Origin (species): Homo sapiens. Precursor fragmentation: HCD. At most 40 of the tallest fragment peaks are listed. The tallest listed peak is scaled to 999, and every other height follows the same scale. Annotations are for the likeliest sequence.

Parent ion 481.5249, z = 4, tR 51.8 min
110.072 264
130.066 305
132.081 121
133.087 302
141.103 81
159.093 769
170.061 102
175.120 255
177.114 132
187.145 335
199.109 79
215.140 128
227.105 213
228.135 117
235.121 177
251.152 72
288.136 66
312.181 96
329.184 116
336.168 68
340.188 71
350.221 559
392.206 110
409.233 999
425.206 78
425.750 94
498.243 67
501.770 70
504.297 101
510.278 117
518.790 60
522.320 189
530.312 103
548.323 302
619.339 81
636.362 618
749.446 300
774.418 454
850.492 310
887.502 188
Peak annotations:
* 175.120 = y1
* 312.181 = y2
* 409.233 = y3
* 522.320 = y4
* 636.362 = y5
* 749.446 = y6
* 850.492 = y7
* 425.750 = y7(2+)
* 518.790 = y8(2+)
* 350.221 = b3
* 548.323 = b5
* 774.418 = b7
* 887.502 = b8
* 392.206 = y3-NH3
* 619.339 = y5-NH3
* 510.278 = y8-NH3(2+)
* 530.312 = b5-H2O
* 187.145 = internal TL-CO
* 199.109 = internal PT
* 215.140 = internal TL
* 227.105 = internal PE
* 228.135 = internal LN
* 235.121 = internal HP
* 251.152 = internal LH
* 288.136 = internal WT
* 329.184 = internal TLN
* 336.168 = internal HPT
* 340.188 = internal PEL
* 425.206 = internal PTPE
* 110.072 = immonium H
* 159.093 = immonium W
Assignment: VLHPTPELWTLNLPHR (near certain, 99%)
Mods: none; Molecular formula: C90H139N25O22; Monoisotopic mass: 1922.0527 Da; Precursor error: +9.3 ppm; Protein match: tRNA (adenine(58)-N(1))-methyltransferase catalytic subunit TRMT61A (TRMT61A, Q96FX7); Protein positions: 68-83; Taxon: Homo sapiens